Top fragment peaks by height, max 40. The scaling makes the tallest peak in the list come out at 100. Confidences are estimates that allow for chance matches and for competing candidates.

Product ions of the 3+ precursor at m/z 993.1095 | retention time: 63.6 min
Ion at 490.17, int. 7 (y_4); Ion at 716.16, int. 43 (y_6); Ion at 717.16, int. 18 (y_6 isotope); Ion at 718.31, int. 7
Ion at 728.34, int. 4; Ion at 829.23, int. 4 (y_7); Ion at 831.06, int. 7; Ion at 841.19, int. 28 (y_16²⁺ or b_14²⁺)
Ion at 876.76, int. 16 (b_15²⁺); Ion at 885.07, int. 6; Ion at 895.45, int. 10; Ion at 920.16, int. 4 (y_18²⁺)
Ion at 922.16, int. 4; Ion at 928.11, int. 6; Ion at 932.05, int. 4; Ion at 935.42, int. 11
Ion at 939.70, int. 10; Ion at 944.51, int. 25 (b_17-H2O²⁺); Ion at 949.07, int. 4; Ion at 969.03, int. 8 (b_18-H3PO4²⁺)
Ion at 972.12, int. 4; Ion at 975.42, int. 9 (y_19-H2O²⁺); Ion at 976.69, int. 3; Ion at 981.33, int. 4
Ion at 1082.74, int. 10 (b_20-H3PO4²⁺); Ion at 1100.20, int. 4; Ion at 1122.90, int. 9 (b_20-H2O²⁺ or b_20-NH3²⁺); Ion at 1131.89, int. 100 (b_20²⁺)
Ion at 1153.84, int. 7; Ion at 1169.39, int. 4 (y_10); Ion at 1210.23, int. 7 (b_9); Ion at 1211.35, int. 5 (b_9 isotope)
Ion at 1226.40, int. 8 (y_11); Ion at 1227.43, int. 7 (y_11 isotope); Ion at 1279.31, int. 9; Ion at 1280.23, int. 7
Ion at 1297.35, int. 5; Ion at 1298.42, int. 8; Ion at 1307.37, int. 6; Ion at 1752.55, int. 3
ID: [TMT6plex]-DGEQS[Phospho]PSEASPSAQAGPENIPEPMSR (prob. 0.55); else [TMT6plex]-DGEQSPSEAS[Phospho]PSAQAGPENIPEPMSR (prob. 0.25); else [TMT6plex]-DGEQSPS[Phospho]EASPSAQAGPENIPEPMSR (prob. 0.10)
These differ only in where the modification sits.
Observed mass: 2976.307 Da

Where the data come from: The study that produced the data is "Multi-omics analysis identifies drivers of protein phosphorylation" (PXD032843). Material from Mus musculus was analysed. Conditions of this sample: strain: Collaborative Cross strains (mixed in multiplex); material: liver; treatment: fasted 6 hours; extract: Fe-NTA phosphopeptide enrichment; multiplexed samples: male and female mice of 58 Collaborative Cross strains plus pooled reference. Peptides were generated by digestion with trypsin. The fragments were produced by CID. Expect fragment mass errors of up to 0.5 m/z.